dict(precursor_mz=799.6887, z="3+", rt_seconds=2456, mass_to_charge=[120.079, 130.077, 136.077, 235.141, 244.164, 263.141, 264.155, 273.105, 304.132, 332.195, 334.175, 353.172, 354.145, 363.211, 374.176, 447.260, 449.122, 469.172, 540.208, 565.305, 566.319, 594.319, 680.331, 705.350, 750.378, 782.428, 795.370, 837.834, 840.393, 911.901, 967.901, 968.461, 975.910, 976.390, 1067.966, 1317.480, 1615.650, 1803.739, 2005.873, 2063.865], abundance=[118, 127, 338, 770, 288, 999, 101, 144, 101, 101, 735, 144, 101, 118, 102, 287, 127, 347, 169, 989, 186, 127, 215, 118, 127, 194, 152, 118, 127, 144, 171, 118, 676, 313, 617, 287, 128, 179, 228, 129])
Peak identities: 244.164 = y2 | 565.305 = y5 | 680.331 = y6 | 795.370 = y7 | 1317.480 = y9 | 1615.650 = y12 | 1803.739 = y14 | 975.910 = y15++ | 2063.865 = y16 | 1067.966 = y17++ | 263.141 = b2 | 334.175 = b3 | 447.260 = b4 | 594.319 = b5 | 363.211 = y3-H2O | 235.141 = a2 | 332.195 = internal-AIF | 120.079 = F immonium | 136.077 = Y immonium
Possible sequences:
  VYAIFTSNAINC[+305.0682]DDPSHPK, very likely
Modifications: glutathionylation on C12
Molecular formula: C102H153N27O36S2
Monoisotopic mass: 2396.0413 Da
Intensity explained: 69%
Bonds covered: 10 of 18

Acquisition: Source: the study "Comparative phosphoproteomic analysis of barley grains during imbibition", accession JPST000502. Experimental condition: organism: Hordeum vulgare; strain: Golden Promise; material: embryo; extract: phosphopeptide enrichment (HAMMOC, titania). The protein sample was treated with trypsin for digestion. The spectra were recorded on TripleTOF 5600.